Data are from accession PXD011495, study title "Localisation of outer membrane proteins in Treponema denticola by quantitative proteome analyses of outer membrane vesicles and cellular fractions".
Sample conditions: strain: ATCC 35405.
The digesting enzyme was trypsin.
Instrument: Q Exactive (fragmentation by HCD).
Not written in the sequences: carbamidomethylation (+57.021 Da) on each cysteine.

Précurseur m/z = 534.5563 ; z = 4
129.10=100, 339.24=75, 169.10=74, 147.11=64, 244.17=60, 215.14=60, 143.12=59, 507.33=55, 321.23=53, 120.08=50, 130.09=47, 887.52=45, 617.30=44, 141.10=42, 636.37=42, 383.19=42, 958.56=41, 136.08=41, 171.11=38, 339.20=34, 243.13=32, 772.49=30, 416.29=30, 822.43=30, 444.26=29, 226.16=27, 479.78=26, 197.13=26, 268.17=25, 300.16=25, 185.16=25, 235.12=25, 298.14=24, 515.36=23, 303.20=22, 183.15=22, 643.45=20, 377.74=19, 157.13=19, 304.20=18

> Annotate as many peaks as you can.
147.11: y1
303.20: y3
416.29: y4
515.36: y5
643.45: y6
772.49: y7
887.52: y8
444.26: y8^2+
958.56: y9
479.78: y9^2+
226.16: b2
339.24: b3
507.33: b5
636.37: b6
822.43: b8
129.10: y1-18
130.09: y1-17
377.74: y7-18^2+
321.23: b3-18
141.10: PA-28 internal
143.12: GL-28 internal
169.10: PA internal
171.11: GL internal
215.14: LE-28 internal
243.13: LE internal
298.14: PAE internal
300.16: EGL internal

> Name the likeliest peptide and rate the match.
{"KPIPAEEGLELADEKVLGVK": "99%"}

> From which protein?
Flagellar filament outer layer protein FlaA, putative (TDE_1409, Q73MU8), residues 85 to 104.

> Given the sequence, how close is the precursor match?
The expected m/z is 534.5544, making the error +3.5 ppm.

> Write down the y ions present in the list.
y1, y3, y4, y5, y6, y7, y8 and y9.

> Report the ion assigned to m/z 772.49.
m/z 772.49 represents y7, namely the last 7 residues (EKVLGVK), charge 1+.